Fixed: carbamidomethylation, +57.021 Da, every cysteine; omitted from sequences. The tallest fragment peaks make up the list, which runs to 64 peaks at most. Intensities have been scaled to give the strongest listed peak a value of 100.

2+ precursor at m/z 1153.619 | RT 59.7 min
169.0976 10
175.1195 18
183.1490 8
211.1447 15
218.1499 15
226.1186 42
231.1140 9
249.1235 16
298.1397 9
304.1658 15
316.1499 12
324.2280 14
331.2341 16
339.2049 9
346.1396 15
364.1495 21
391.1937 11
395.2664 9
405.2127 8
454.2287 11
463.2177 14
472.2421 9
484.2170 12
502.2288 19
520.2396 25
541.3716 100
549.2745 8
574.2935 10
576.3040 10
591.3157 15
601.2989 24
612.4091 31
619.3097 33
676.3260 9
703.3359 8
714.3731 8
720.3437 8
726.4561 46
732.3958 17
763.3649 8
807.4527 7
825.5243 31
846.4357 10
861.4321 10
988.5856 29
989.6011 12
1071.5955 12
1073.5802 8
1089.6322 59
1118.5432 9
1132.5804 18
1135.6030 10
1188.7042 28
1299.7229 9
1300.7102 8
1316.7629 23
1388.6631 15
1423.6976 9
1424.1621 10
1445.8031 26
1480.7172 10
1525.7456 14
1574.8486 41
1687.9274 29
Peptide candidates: {"GVFTDVIEEQVTYVNAPLLAK": "99%"}
Intensity explained: 71%; Bond coverage: 16 of 20; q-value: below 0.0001; Taxon: Frankia alni; Observed mass: 2305.223 Da; Stretches of unproven order: G1-F3, P17-L18, A20-K21
Fragment assignments: y5 (541.37), y10 (1089.63), y7 (726.46), y14 (1574.85), b6 (619.31), y8 (825.52), y6 (612.41), y15 (1687.93), y9 (988.59), y11 (1188.70), y13 (1445.80), b5 (520.24), b6-H2O (601.30), y12 (1316.76), internal-FTD (364.15), b5-H2O (502.23), b7 (732.40), y3 (331.23), internal-FT (249.12), y2 (218.15), a6 (591.32), internal-FTD-H2O (346.14), b3 (304.17), internal-PL (211.14), internal-VFTD (463.22), internal-PLL (324.23), internal-TDV (316.15), b8 (861.43), internal-AP (169.10), internal-APLL (395.27), internal-FT-H2O (231.11), internal-TDV-H2O (298.14), y12-NH3 (1299.72), b10 (1118.54), b4 (405.21), internal-PL-CO (183.15)

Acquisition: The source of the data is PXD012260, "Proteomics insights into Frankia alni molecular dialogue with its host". Derived from Frankia alni ACN14a. Sample details: strain: ACN14a. Protease: trypsin. The peptides were measured on Q Exactive.